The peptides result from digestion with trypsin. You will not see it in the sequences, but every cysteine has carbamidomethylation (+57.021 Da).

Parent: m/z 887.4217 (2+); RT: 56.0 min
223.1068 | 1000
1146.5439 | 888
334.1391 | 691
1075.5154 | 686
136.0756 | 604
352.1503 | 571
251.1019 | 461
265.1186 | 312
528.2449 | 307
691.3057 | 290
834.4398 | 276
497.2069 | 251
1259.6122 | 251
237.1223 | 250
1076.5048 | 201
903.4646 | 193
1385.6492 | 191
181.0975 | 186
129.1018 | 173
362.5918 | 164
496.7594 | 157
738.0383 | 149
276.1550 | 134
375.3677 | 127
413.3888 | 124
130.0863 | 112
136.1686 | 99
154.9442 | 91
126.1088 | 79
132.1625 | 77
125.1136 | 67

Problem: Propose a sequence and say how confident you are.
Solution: SYTYLAGDIVYHDEK
Estimated confidence: confident
Also possible: -

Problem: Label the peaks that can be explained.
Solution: a2+ (223.1068), y10+ (1146.5439), b3-H2O+ (334.1391), y9+ (1075.5154), imm Y (136.0756), b3+ (352.1503), b2+ (251.1019), int YT (265.1186), y4+ (528.2449), y5+ (691.3057), b4-H2O+ (497.2069), y11+ (1259.6122), int YT-CO (237.1223), y7+ (903.4646), y1-H2O+ (129.1018), y2+ (276.1550), y1-NH3+ (130.0863)

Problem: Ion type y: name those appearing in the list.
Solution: y2, y4, y5, y7, y9, y10 and y11.

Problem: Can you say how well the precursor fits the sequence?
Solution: +1.8 ppm, based on a calculated m/z of 887.4201.